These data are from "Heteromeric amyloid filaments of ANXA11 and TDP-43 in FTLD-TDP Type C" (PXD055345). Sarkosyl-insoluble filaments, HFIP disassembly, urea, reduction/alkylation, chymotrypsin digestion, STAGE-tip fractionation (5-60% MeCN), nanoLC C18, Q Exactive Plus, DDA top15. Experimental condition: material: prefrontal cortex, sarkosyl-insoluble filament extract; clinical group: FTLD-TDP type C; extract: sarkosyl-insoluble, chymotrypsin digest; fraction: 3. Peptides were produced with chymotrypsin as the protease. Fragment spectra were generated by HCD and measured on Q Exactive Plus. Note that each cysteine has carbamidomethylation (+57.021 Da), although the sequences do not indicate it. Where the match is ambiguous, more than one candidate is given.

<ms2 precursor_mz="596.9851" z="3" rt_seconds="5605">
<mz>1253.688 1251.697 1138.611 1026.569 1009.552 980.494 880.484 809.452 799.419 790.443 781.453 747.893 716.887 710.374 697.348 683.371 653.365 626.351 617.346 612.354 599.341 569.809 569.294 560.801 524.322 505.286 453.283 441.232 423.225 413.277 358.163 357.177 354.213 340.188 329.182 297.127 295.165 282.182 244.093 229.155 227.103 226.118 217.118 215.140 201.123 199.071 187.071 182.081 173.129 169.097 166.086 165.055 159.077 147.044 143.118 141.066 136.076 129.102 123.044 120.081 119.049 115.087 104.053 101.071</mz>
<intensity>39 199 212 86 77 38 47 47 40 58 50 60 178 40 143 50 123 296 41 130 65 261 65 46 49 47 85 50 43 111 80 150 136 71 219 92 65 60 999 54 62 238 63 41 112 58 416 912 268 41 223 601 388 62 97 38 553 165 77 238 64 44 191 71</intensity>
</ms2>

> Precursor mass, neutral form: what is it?
1787.933 Da [(m/z − 1.00728) × 3].

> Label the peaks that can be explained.
182.081 y1 +Y | 295.165 y2 +I | 980.494 y8 | 716.887 y12(2+) | 187.071 b2 +DA | 244.093 b3 +G | 357.177 b4 +L | 809.452 b8 | 880.484 b9 +A | 683.371 b13(2+) | 747.893 b14(2+) +E | 560.801 b11-NH3(2+) | 617.346 b12-NH3(2+) | 159.077 a2 | 329.182 a4 | 781.453 a8 | 226.118 int PQ | 354.213 int PQK | 358.163 int LDE | 453.283 int PQKV | 524.322 int PQKVA | 653.365 int PQKVAE | 101.071 Imm-Q | 136.076 Imm-Y

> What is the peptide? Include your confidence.
DAGLPQKVAEKLDEIY (99%)

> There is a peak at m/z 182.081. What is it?
m/z 182.081 represents y1, namely the last residue (Y), charge 1+.